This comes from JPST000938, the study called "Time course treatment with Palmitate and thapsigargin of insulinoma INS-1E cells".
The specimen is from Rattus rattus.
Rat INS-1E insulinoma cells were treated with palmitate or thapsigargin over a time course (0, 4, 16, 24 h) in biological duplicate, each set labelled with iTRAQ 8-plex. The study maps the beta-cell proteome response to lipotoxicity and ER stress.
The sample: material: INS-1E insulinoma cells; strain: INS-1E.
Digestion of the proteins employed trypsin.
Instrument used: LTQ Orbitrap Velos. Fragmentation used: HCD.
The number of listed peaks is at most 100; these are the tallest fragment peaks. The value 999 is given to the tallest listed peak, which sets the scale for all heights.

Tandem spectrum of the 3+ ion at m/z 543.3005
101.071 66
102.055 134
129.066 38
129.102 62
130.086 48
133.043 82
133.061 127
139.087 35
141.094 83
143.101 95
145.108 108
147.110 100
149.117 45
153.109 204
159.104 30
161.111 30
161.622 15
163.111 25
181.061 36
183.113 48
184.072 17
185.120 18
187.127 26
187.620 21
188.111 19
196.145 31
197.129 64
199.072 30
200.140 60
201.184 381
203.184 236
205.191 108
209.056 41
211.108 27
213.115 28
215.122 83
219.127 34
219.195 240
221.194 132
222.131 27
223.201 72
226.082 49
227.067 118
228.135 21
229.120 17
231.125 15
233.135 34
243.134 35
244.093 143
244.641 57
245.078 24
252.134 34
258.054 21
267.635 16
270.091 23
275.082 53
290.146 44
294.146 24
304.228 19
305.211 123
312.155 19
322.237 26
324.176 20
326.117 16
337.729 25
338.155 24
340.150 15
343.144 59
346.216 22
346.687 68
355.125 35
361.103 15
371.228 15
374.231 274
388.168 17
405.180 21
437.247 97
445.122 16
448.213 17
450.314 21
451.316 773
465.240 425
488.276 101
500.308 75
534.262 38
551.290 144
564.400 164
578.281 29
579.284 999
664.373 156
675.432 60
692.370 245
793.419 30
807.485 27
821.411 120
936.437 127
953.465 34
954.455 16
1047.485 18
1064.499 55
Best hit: [+304.2054]-C[+57.0215]NLEDQIK[+304.2054]
Est. probability: 0.99
Theoretical neutral mass: 1626.8861 Da
Bonds covered: 7 of 7
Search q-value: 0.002
Peak assignments: 101.071 [imm(Q)], 102.055 [imm(E)], 133.043 [imm(C(cam))], 200.140 [internal NL-CO], 227.067 [internal ED-H2O], 228.135 [internal NL], 243.134 [internal LE], 244.093 [internal DQ], 245.078 [internal ED], 305.211 [tag ion], 437.247 [a1], 451.316 [y1], 465.240 [b1], 551.290 [a2], 564.400 [y2], 579.284 [b2], 664.373 [a3], 675.432 [y3-NH3], 692.370 [b3], 793.419 [a4], 807.485 [y4], 821.411 [b4], 936.437 [b5], 1064.499 [b6]